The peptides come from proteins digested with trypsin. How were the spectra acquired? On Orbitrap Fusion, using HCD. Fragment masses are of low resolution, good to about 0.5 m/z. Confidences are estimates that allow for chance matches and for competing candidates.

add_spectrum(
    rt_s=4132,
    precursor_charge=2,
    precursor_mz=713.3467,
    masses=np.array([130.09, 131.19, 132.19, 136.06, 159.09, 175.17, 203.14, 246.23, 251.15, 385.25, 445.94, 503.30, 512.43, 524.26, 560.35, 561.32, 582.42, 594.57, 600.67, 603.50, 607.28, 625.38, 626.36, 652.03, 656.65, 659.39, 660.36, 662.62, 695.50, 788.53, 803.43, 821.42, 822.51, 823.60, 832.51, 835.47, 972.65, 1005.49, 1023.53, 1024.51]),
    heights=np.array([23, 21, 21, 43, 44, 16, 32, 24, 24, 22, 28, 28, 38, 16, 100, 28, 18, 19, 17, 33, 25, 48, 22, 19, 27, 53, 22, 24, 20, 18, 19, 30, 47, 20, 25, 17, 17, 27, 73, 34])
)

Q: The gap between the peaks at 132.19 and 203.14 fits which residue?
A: Observed difference: 70.95. Matching residue: alanine (A). Residue mass: 71.04.

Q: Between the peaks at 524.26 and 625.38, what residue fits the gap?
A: It works out to 101.12, which fits threonine (T) (residue mass 101.05).

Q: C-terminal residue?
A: L/I, leucine or isoleucine.

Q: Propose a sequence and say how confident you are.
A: EEQHTPVSDISAL, probability 99%

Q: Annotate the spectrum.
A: 132.19 y1, 203.14 y2, 385.25 y4-H2O, 512.43 b9++, 524.26 b4, 607.28 b5-H2O, 625.38 b5, 626.36 b5 iso1, 803.43 b7-H2O, 821.42 b7, 1005.49 b9-H2O, 1023.53 b9, 1024.51 b9 iso1

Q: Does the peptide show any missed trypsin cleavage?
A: No site was missed.

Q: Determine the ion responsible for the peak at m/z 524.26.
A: The identity of the m/z 524.26 peak is b4: the first 4 residues (EEQH), charge 1+.